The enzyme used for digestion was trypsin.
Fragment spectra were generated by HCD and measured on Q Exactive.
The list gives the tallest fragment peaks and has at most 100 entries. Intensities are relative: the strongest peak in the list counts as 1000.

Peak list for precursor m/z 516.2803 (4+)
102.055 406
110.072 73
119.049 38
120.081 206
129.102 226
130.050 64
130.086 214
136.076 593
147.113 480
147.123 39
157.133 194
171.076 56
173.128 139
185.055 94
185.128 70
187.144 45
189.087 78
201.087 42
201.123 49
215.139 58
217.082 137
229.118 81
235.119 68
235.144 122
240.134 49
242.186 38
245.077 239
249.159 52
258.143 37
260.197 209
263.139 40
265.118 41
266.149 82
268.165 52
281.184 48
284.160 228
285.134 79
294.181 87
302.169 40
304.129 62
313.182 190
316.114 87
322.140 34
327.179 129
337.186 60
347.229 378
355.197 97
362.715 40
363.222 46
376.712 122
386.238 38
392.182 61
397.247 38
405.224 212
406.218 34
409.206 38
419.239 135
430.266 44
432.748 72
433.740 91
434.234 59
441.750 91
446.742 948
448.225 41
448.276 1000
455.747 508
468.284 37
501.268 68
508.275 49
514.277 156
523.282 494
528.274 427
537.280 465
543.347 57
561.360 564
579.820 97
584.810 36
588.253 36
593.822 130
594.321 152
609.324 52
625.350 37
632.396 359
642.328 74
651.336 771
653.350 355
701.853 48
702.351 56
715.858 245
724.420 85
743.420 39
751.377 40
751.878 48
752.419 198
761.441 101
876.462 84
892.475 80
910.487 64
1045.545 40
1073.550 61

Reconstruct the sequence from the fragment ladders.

The uncharged mass of the precursor at m/z 516.2803 (4+) is 2061.092 Da.

y series read C-terminus first; origin at water plus a proton (19.018):
y1 147.113: +128.095 = K
y2 260.197: +113.084 = L/I
y3 347.229: +87.032 = S
y4 448.276: +101.047 = T
y5 561.360: +113.084 = L/I
y6 632.396: +71.036 = A
y7 761.441: +129.045 = E
y8 876.462: +115.021 = D
What remains between the final y ion and the whole peptide (MH+)? 1185.64 = a gap, not read here

Take a proton (1.007) as the start and read the b series from the N-terminus:
b2 263.139: +262.132 = a gap consistent with V + Y
b3 419.239: +156.100 = R
b5 653.350: +234.111 = a gap consistent with A + Y, or F + S, or H + P
b6 752.419: +99.069 = V
b8 910.487: +158.068 = a gap consistent with A + S, or G + T
b9 1073.550: +163.063 = Y

The complement of y 876.462 lies 113.09 from b 1073.550: L/I

These singly charged ions give only part of the sequence: <gap 262.132>R<gap 234.111>V<gap 158.068>YLDEALTSLK. Mass does not tell L from I, so L stands for either.

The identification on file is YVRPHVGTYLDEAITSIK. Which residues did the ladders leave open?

262.132 Da is YV, whose residues add up to 262.132.
234.111 Da is PH, whose residues add up to 234.112.
158.068 Da is GT, whose residues add up to 158.069.
Its calculated mass is 2061.089 Da, and the precursor gives 2061.092.

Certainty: high
Peak labels: 448.28 = y4; 446.74 = b8-18(2+); 651.34 = b11(2+); 136.08 = immonium Y; 561.36 = y5; 455.75 = b8(2+); 147.11 = y1; 537.28 = b9(2+); 528.27 = b9-18(2+); 102.06 = immonium E; 347.23 = y3; 632.40 = y6; 653.35 = b5; 715.86 = b12(2+); 245.08 = int DE; 284.16 = int ITS-18; 129.10 = y1-18; 130.09 = y1-17; 405.22 = b7(2+); 260.20 = y2; 752.42 = b6; 157.13 = int AI-28; 594.32 = b10(2+) iso1; 173.13 = int SI-28; 217.08 = int DE-28; 419.24 = b3; 593.82 = b10(2+); 327.18 = b5(2+); 235.14 = a2; 376.71 = b6(2+); 761.44 = y7; 316.11 = int DEA; 724.42 = a6; 876.46 = y8; 229.12 = int LD; 892.48 = b8-18; 189.09 = int TS; 642.33 = b11-18(2+); 110.07 = immonium H; 185.13 = int AI; 235.12 = int PH; 910.49 = b8; 304.13 = int GTY-18; 392.18 = int YLD; 1073.55 = b9; 215.14 = int IT; 543.35 = y5-18; 171.08 = int TS-18; 240.13 = int VGT-18; 201.12 = int SI; 751.88 = b13(2+) iso1; 281.18 = y5(2+); 187.14 = int IT-28; 430.27 = y4-18; 201.09 = int EA; 265.12 = int TY; 263.14 = b2; 302.17 = int ITS; 751.38 = b13(2+); 242.19 = y2-18; 258.14 = int VGT; 584.81 = b10-18(2+); 322.14 = int GTY